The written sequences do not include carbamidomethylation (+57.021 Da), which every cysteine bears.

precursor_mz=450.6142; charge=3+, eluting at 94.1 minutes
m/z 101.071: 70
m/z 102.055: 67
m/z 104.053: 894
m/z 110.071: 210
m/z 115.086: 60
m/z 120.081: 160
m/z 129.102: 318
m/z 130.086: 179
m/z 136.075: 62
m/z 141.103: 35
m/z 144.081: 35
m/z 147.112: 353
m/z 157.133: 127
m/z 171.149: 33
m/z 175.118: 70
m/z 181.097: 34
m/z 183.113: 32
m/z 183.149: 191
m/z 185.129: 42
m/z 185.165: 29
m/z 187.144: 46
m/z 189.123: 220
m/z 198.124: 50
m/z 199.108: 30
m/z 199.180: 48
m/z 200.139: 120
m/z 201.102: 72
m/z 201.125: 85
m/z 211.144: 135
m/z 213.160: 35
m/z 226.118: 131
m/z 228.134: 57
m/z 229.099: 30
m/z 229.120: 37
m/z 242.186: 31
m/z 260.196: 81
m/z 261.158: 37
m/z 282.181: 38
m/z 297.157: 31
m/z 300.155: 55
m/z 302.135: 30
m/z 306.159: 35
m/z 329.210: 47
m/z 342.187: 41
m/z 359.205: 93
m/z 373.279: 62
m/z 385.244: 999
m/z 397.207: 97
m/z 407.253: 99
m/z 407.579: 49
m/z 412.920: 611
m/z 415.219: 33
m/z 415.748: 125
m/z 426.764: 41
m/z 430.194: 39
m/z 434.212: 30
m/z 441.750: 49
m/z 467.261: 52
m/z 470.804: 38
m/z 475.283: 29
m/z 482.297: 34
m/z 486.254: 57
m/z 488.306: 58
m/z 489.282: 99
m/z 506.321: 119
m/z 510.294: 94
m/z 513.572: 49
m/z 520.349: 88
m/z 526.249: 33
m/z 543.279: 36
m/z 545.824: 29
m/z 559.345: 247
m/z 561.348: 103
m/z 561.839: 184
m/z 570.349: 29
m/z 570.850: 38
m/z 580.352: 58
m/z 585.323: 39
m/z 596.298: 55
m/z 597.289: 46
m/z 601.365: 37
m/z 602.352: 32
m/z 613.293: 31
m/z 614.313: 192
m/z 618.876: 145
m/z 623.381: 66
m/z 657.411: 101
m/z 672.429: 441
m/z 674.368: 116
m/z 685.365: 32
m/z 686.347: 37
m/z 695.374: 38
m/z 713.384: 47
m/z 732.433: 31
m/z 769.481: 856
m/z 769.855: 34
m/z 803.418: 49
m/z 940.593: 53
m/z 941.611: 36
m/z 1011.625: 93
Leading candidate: LPQAGLLHLFIK, 50% / LPQAGILHLFIK, 50%
Mass alone cannot separate the I and L versions.
Precursor neutral mass: 1348.821 Da
Fragment ions, assuming the first:
147.112,y1+
260.196,y2+
520.349,y4+
657.411,y5+
329.210,y5++
940.593,y8+
470.804,y8++
1011.625,y9+
506.321,y9++
570.349,y10++
618.876,y11++
412.920,y11+++
211.144,b2+
467.261,b5+
580.352,b6+
415.748,b8++
545.824,b10++
129.102,y1-H2O+
130.086,y1-NH3+
242.186,y2-H2O+
561.839,y10-NH3++
183.149,a2+
297.157,int PQA
101.071,Imm-Q
110.071,Imm-H
120.081,Imm-F
570.850,y10++ M+1

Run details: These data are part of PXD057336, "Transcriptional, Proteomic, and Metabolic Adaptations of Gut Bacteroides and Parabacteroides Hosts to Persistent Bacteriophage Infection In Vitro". Proteolytic enzyme: trypsin. Mass spectrometer Orbitrap Exploris 480, fragmentation HCD.